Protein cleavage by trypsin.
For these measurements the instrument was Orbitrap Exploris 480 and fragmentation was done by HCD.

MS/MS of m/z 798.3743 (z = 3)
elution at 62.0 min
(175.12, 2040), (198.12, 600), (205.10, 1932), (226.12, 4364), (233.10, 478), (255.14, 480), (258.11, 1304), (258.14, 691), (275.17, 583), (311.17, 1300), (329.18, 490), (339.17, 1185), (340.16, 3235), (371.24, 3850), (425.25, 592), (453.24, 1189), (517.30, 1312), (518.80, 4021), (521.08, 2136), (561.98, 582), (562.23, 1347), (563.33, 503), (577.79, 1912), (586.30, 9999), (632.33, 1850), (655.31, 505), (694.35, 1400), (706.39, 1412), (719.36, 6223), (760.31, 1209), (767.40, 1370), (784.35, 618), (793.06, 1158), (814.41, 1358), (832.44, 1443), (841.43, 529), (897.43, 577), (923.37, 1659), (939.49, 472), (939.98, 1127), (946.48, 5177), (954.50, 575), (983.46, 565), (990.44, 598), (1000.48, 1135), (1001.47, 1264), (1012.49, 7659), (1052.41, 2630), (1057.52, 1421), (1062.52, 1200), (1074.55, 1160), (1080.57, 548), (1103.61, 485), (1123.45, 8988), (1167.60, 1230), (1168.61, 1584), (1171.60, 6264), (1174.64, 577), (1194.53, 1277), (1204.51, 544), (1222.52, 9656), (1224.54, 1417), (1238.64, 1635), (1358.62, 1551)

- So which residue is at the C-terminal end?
  It is lysine (K).

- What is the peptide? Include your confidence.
  TMQFDHYEAVPQNISDEIQK
Confidence: 0.99

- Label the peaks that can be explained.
  int. PQ-CO 198.12, a2 205.10, int. PQ 226.12, b2 233.10, y2-NH3 258.14, y2 275.17, int. PQN 340.16, int. PQNI 453.24, y4 517.30, b9^2 562.23, y10-NH3^2 577.79, y10^2 586.30, y5 632.33, int. PQNISD 655.31, y6 719.36, b6 760.31, y7 832.44, b7 923.37, y8 946.48, b8 1052.41, y9-NH3 1057.52, y9 1074.55, b9 1123.45, y10 1171.60, a10 1194.53, b10-H2O 1204.51, b10 1222.52

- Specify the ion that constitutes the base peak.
  m/z: 586.30 | Ion: y10^2 | Description: the last 10 residues (PQNISDEIQK), charge 2+

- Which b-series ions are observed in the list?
  b2, b6, b7, b8, b9 and b10.